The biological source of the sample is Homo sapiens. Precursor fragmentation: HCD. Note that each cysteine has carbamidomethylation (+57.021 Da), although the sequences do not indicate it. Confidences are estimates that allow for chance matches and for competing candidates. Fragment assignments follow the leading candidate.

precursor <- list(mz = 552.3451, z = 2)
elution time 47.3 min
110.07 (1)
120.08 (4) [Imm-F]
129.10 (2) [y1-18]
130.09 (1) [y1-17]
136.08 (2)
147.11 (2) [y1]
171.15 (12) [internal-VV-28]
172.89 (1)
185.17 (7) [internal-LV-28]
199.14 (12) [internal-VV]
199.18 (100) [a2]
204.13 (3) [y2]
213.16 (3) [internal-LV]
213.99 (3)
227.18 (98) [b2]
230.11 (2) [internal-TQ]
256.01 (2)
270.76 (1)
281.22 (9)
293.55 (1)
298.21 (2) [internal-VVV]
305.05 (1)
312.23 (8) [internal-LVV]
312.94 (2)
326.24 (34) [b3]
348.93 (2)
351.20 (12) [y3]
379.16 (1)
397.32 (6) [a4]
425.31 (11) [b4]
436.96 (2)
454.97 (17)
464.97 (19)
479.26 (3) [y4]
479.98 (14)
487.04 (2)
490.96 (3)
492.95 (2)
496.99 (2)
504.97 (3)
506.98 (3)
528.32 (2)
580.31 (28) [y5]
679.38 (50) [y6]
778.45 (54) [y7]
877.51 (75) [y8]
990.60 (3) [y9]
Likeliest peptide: ILVVVTQFGK
P(correct): 99%
Modified residues: none; Backbone bonds with an ion: 9 of 9; Precursor neutral mass: 1102.676 Da; Stretches of unproven order: none